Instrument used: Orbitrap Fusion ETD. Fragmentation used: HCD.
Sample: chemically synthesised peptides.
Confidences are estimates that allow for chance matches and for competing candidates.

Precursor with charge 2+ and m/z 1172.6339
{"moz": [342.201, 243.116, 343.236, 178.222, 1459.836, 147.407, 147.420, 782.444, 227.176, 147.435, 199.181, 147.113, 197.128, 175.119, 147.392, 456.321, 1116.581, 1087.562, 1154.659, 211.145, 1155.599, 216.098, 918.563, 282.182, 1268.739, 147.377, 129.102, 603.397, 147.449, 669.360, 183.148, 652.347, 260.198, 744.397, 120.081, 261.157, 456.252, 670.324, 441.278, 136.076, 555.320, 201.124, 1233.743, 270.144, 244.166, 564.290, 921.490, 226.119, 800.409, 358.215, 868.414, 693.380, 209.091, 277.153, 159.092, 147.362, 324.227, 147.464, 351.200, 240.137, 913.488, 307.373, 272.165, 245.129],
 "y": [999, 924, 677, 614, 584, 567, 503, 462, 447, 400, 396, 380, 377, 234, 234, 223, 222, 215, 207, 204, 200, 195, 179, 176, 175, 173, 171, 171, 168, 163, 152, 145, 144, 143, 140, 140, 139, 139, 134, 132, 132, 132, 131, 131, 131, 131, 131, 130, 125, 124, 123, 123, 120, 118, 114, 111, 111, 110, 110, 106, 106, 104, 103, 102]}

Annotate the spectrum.
y1 = 147.113; y3 = 343.236; y4 = 456.321; y5 = 603.397; y8 = 918.563; y11 = 1233.743; y13 = 1459.836; b2 = 227.176; b3 = 342.201; b4 = 441.278; b5 = 555.320; b6 = 670.324; y1-H2O = 129.102; b6-H2O = 652.347; b8-NH3 = 868.414; a2 = 199.181; internal FLP = 358.215; F immonium = 120.081

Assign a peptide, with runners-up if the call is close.
LLDVNDNTPEMAITTLFLPVK 0.99

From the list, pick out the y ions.
y1, y3, y4, y5, y8, y11 and y13.

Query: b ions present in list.
b2, b3, b4, b5 and b6.

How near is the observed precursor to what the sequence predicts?
The deviation from the calculated m/z of 1172.6271 is +5.8 ppm.

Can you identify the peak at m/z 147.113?
The ion observed at m/z 147.113 is y1. It represents the last residue (K), charge 1+.